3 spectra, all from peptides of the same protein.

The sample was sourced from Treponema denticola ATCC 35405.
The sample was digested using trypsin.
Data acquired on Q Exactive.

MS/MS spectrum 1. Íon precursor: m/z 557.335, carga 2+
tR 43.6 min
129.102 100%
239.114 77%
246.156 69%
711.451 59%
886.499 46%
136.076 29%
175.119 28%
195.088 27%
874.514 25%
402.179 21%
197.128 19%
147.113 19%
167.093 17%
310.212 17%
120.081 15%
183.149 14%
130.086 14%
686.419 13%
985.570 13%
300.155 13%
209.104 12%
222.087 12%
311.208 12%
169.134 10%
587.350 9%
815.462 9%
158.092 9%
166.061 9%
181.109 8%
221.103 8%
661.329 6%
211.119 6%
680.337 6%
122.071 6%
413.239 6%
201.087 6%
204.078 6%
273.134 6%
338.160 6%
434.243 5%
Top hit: KVAEVLIDAR
Confidence: 99%
Fragment assignments:
175.119  y1
246.156  y2
587.350  y5
686.419  y6
815.462  y7
886.499  y8
985.570  y9
158.092  y1-NH3
300.155  VAE internal
413.239  AEVL internal

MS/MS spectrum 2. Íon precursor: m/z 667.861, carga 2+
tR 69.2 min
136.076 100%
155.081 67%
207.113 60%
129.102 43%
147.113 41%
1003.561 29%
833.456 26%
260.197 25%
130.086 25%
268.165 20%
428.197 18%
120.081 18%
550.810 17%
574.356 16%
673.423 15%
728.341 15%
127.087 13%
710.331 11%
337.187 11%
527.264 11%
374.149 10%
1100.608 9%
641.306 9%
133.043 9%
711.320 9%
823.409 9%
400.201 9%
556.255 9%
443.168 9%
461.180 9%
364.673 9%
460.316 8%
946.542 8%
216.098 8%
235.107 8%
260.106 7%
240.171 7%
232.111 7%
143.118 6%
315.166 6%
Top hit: AYPGLC[Carbamidomethyl]VNSIIK
Confidence: 99%
Fragment assignments:
147.113  y1
260.197  y2
460.316  y4
574.356  y5
673.423  y6
833.456  y7
946.542  y8
1003.561  y9
1100.608  y10
550.810  y10++
235.107  b2
129.102  y1-H2O
130.086  y1-NH3
207.113  a2
127.087  PG-CO internal
155.081  PG internal
232.111  C[Carbamidomethyl]V-CO internal
260.106  C[Carbamidomethyl]V internal
268.165  PGL internal
315.166  NSI internal
374.149  C[Carbamidomethyl]VN internal
428.197  PGLC[Carbamidomethyl] internal
461.180  C[Carbamidomethyl]VNS internal
527.264  PGLC[Carbamidomethyl]V internal
641.306  PGLC[Carbamidomethyl]VN internal
133.043  immonium C(cam)
136.076  immonium Y

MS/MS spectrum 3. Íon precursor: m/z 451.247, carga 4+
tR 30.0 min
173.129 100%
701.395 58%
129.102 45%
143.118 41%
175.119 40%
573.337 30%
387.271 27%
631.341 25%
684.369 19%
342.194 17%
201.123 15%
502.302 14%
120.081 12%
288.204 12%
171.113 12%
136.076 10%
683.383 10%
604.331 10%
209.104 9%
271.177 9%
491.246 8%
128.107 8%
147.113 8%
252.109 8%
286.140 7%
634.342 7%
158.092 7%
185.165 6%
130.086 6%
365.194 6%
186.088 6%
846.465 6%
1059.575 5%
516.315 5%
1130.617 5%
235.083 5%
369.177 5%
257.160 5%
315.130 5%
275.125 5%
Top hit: AVINHHAVNSKEDIVR
Confidence: 99%
Fragment assignments:
175.119  y1
387.271  y3
502.302  y4
631.341  y5
846.465  y7
1059.575  y9
1130.617  y10
634.342  y11++
171.113  b2
158.092  y1-NH3
257.160  y2-NH3
143.118  a2
365.194  INH internal

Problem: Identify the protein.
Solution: Phosphoribosylformylglycinamidine synthase subunit PurL (purL, Q73N76).

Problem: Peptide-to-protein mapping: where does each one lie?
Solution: AYPGLCVNSIIK (75-86), KVAEVLIDAR (289-298), AVINHHAVNSKEDIVR (444-459).

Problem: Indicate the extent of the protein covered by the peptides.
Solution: 38 of 766 residues (5%).